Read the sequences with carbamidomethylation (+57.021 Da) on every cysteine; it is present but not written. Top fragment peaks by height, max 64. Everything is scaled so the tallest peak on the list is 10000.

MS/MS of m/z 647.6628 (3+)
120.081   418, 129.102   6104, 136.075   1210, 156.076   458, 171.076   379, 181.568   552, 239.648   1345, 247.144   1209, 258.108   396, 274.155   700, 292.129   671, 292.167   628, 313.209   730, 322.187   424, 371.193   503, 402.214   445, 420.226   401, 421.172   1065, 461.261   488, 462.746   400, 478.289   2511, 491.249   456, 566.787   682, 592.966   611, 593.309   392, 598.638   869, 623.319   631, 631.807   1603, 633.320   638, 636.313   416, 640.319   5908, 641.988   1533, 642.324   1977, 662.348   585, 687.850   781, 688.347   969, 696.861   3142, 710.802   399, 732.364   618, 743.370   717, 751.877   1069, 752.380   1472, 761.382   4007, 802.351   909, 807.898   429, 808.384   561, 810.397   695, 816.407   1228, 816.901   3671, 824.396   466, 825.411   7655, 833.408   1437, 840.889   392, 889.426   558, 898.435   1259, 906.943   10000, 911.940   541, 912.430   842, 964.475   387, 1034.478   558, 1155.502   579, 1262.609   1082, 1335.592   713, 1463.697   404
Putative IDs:
- KYQELPNSGPPHDRRF (confident, 99%)
PTMs: none
Elemental formula: C86H129N27O25
Theoretical neutral mass: 1939.9653 Da
Precursor error: +0.7 ppm
Matched intensity: 73%
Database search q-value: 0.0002
Species: Homo sapiens
Peak assignments: [(906.943, "y15++"), (825.411, "y14++"), (640.319, "y11++"), (761.382, "y13++"), (816.901, "y14-NH3++"), (696.861, "y12++"), (478.289, "y3"), (642.324, "precursor-NH3+++ 13C"), (631.807, "y11-NH3++"), (641.988, "precursor-NH3+++"), (752.380, "y13-H2O++"), (239.648, "y3++"), (898.435, "y15-NH3++"), (816.407, "y14-H2O++"), (136.075, "Imm-Y"), (1262.609, "y11-NH3"), (421.172, "internal YQE"), (688.347, "y12-NH3++"), (687.850, "y12-H2O++"), (313.209, "internal RR"), (274.155, "b2-H2O"), (810.397, "b14++"), (292.129, "internal YQ"), (292.167, "b2"), (662.348, "b5"), (371.193, "b6-H2O++"), (461.261, "y3-NH3"), (491.249, "y8++"), (402.214, "b3-H2O"), (322.187, "y2"), (120.081, "Imm-F"), (1463.697, "b13"), (420.226, "b3"), (462.746, "y7++"), (258.108, "internal QE"), (593.309, "y4"), (964.475, "y8-NH3")]

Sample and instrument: Sampled organism(s): Homo sapiens. Proteolytic enzyme: chymotrypsin. The measurements used Orbitrap Eclipse as the mass spectrometer and HCD for fragmentation.